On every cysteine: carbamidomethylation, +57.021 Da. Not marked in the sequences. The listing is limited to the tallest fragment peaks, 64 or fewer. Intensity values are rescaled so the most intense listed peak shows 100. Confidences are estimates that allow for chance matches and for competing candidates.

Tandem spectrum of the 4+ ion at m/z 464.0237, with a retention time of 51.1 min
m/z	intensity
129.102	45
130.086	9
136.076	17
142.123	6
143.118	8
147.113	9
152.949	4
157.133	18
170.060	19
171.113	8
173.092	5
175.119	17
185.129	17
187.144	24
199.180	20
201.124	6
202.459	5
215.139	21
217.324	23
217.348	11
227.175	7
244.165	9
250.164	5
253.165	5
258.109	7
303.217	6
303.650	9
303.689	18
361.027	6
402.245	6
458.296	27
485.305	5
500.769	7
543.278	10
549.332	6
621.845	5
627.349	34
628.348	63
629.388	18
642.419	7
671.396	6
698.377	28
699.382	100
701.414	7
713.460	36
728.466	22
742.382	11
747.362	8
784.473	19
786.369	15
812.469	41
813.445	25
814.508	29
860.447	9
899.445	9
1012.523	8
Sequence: IGAEVKEGDILVGKVTPK 90%
Formula: C83H145N21O26
Calculated mass: 1852.0670 Da
Precursor error: -0.7 ppm
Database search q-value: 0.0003
Source protein: DNA-directed RNA polymerase subunit beta (rpoB, Q8DS46)
Protein positions: 828-845
Neutral mass: 1852.066 Da
Order not fixed by the main ion series: I1-G2, A3-D9, V12-T16
Ions assigned:
129.102	45	y(1)-H2O+
130.086	9	y(1)-NH3+
136.076	17	none
142.123	6	none
143.118	8	a(2)+
147.113	9	y(1)+
152.949	4	none
157.133	18	none
170.060	19	none
171.113	8	b(2)+
173.092	5	none
175.119	17	none
185.129	17	none
187.144	24	none
199.180	20	none
201.124	6	none
202.459	5	none
215.139	21	none
217.324	23	none
217.348	11	none
227.175	7	none
244.165	9	y(2)+
250.164	5	none
253.165	5	none
258.109	7	none
303.217	6	none
303.650	9	none
303.689	18	none
361.027	6	none
402.245	6	none
458.296	27	none
485.305	5	none
500.769	7	none
543.278	10	none
549.332	6	none
621.845	5	none
627.349	34	none
628.348	63	none
629.388	18	none
642.419	7	none
671.396	6	none
698.377	28	none
699.382	100	none
701.414	7	none
713.460	36	none
728.466	22	y(7)+
742.382	11	none
747.362	8	none
784.473	19	none
786.369	15	none
812.469	41	none
813.445	25	none
814.508	29	none
860.447	9	none
899.445	9	b(9)+
1012.523	8	b(10)+

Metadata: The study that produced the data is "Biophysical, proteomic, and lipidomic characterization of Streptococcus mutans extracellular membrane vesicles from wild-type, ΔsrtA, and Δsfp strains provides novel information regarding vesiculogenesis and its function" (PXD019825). The analysed material came from Streptococcus mutans serotype C. The sample: material: cytoplasmic membrane; medium: Terleckyj defined medium; genotype: wild type. Proteins were cut into peptides with trypsin. The measurements were made on Q Exactive HF.